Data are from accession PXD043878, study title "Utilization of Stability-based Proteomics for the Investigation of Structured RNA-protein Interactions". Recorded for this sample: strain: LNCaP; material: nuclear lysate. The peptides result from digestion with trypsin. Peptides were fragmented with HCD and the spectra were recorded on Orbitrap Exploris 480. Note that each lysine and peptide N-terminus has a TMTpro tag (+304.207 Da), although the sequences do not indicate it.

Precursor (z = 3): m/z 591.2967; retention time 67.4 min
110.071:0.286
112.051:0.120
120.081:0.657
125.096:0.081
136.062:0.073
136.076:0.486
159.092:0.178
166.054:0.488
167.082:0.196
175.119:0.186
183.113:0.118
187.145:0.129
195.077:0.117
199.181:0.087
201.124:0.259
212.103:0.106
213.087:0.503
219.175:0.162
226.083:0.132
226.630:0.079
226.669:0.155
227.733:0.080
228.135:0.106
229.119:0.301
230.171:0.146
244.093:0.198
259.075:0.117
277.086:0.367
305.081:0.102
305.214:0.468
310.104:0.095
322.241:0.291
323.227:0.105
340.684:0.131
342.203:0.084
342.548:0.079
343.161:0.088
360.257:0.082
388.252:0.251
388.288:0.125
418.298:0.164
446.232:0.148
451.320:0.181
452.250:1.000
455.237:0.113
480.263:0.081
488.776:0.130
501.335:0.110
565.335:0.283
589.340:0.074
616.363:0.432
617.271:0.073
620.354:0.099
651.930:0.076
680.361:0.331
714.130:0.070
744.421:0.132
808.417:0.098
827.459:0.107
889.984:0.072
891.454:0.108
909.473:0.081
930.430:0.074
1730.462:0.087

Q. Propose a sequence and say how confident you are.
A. M(ox)LDQTLLDLNEM(ox)
Confidence in the match: 99%

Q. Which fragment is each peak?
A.
ion	m/z
y1	166.054
b1	452.250
b2	565.335
b3	680.361
b4	808.417
b5	909.473
y2-H2O	277.086
b2-CH4SO	501.335
b3-CH4SO	616.363
b4-CH4SO	744.421
b5-H2O	891.454
LLD internal	342.203
DLN internal	343.161
tag ion	305.214

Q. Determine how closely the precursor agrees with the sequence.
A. The calculated m/z equals 591.2974; accordingly, the error equals -1.2 ppm.